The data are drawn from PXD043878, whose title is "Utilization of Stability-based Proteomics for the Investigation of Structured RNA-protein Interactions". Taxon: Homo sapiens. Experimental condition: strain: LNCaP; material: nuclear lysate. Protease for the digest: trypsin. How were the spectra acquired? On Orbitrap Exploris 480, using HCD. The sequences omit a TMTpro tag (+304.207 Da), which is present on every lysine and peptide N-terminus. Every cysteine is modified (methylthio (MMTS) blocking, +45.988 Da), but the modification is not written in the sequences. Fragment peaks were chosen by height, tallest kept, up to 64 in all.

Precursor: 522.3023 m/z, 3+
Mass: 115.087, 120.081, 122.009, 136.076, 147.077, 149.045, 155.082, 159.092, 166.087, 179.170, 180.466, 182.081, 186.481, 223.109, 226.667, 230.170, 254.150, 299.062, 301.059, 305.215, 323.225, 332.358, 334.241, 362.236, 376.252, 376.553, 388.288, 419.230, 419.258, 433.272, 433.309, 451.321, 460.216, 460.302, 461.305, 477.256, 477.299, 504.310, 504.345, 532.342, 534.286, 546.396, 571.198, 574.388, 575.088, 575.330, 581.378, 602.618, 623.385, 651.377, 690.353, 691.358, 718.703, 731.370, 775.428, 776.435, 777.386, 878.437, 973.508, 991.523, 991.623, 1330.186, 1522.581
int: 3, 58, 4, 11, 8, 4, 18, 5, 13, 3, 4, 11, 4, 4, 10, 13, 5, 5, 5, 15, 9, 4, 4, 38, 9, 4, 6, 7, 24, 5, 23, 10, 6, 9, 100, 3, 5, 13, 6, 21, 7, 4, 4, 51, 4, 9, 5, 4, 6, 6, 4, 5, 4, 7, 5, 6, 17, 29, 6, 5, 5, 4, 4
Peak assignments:
166.087: y1
419.230: y4
575.330: y5
690.353: y6
777.386: y7
878.437: y8
991.523: y9
362.236: b1
461.305: b2
574.388: b3
973.508: y9-H2O
334.241: a1
433.309: a2
546.396: a3
155.082: PG internal
254.150: PGV internal
460.216: TSDR internal
120.081: immonium F
305.215: cleaved tag
Plausible peptides:
#1 GVILTSDRPGVF, 99%
Calculated monoisotopic mass: 1563.8945 Da; Precursor error: -6.0 ppm; Intensity explained: 58%; Bonds covered: 9 of 11; From protein: Enoyl-CoA delta isomerase 1, mitochondrial (ECI1, P42126); Position in protein: 93-104; Precursor neutral mass: 1563.885 Da; Specificity: one end was not made by the enzyme